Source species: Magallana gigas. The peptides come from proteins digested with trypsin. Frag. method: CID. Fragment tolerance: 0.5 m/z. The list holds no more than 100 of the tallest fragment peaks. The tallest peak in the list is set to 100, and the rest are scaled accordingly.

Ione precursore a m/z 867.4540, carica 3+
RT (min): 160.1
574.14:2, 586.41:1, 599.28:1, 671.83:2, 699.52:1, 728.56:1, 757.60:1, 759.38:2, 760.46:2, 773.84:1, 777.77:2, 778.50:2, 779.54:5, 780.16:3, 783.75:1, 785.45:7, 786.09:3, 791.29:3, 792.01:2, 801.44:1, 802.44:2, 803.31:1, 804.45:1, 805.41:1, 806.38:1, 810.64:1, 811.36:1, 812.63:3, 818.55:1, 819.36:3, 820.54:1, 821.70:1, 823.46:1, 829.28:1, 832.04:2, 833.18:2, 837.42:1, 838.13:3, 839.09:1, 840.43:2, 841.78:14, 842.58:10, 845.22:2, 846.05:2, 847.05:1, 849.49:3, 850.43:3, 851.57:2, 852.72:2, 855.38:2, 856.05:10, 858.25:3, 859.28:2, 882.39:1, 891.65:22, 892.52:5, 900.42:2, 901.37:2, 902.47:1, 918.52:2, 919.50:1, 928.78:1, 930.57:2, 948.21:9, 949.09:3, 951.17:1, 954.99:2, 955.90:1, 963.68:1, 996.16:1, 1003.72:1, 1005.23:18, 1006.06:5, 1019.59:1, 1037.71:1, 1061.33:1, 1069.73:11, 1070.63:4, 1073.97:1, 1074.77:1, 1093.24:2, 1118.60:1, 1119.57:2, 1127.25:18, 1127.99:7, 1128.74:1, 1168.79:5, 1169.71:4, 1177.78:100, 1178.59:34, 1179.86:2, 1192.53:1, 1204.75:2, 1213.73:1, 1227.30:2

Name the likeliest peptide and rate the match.
FVTDENLVQVLLEEIVC(+57.02)STVHR, 99%

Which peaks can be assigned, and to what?
759.38 y6, 841.78 y14^2+, 891.65 y15^2+, 948.21 y16^2+, 1005.23 y17^2+, 1069.73 y18^2+, 1127.25 y19^2+, 1177.78 y20^2+, 819.36 b7, 802.44 b7-NH3, 900.42 b8-H2O, 803.31 b7-NH3 13C, 820.54 b7 13C

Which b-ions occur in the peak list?
b7.